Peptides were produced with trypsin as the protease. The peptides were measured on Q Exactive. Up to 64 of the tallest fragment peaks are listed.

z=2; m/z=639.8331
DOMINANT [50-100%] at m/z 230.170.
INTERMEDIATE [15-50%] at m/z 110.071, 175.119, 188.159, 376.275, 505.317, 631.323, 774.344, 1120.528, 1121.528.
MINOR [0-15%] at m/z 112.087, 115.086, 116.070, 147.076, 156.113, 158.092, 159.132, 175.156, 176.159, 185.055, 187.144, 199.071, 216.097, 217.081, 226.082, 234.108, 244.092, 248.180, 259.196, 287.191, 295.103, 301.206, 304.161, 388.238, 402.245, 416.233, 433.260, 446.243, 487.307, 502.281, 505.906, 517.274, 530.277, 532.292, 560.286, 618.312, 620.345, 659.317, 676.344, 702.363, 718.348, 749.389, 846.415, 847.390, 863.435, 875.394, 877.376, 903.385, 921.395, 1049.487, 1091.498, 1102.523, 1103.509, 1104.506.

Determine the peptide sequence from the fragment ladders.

Precursor record: m/z 639.8331 | charge 2+ | neutral mass 1277.652 Da.

We read the y series from the C-terminus, starting from water plus a proton (19.018):
y1 376.275: +357.257 = K(+229.16)
y2 505.317: +129.042 = E
y3 620.345: +115.028 = D
y4 749.389: +129.044 = E
y5 863.435: +114.046 = N
MH+ minus the last y ion: 415.22 = possibly W, or A + D, or E + G, after taking off the terminal +229.16 (order not shown)

b ladder (N-terminus first), start = proton (1.007):
b1 287.191: +286.184 = G with the terminal +229.16
b2 416.233: +129.042 = E
b3 530.277: +114.044 = N
b4 659.317: +129.040 = E
b5 774.344: +115.027 = D
b6 903.385: +129.041 = E
Last b -> MH+ - H2O (whole peptide): 357.26 = K(+229.16)

[TMT6plex]-GENEDEK[TMT6plex], calculated mass 1277.651 Da, is the peptide that was matched.

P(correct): 99%
Identified fragments: 230.170 -> intact tag, 259.196 -> a1, 287.191 -> b1, 376.275 -> y1, 388.238 -> a2, 416.233 -> b2, 487.307 -> y2-H2O, 502.281 -> a3, 505.317 -> y2, 530.277 -> b3, 620.345 -> y3, 631.323 -> parent-NH3++, 659.317 -> b4, 749.389 -> y4, 774.344 -> b5, 863.435 -> y5, 875.394 -> a6, 903.385 -> b6